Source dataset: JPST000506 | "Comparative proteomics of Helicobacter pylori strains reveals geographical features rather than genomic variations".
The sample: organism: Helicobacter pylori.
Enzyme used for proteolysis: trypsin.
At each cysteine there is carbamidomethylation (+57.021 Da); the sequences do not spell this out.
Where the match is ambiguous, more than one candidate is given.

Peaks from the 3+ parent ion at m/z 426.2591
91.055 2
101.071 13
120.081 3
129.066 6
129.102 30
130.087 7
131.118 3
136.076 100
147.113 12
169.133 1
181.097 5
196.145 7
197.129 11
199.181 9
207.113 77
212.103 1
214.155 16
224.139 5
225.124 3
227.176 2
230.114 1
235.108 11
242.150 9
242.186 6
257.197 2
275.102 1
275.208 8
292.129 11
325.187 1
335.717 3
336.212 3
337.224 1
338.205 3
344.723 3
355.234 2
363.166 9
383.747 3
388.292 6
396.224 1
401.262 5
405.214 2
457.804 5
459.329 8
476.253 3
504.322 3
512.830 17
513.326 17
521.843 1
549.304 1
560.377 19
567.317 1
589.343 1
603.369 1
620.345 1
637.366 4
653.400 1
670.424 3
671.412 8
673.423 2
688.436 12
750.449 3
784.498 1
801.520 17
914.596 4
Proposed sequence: AYQILQTALKK
P(correct): 0.99
Next best: n/a
Mass error: +0.3 ppm
Explained intensity: 86%
Bond coverage: 10 of 10
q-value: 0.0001
Residues the ladder does not order: none
Interpreted peaks:
imm. Q: 101.071
y1-H2O+: 129.102
y1-NH3+: 130.087
imm. Y: 136.076
y1+: 147.113
internal IL-CO: 199.181
a2+: 207.113
internal QT-H2O: 212.103
internal QI-CO: 214.155
internal IL: 227.176
internal QT: 230.114
b2+: 235.108
internal QI: 242.150
internal LK: 242.186
y2-H2O+: 257.197
y2+: 275.208
internal YQ: 292.129
y6-H2O++: 335.717
y6-NH3++: 336.212
y6++: 344.723
internal QIL: 355.234
b3+: 363.166
y3+: 388.292
y7++: 401.262
internal YQI: 405.214
y8++: 457.804
y4+: 459.329
b4+: 476.253
y9-H2O++: 512.830
y9-NH3++: 513.326
y9++: 521.843
y5+: 560.377
b5+: 589.343
y10++: 603.369
y6-H2O+: 670.424
y6-NH3+: 671.412
y6+: 688.436
y7-NH3+: 784.498
y7+: 801.520
y8+: 914.596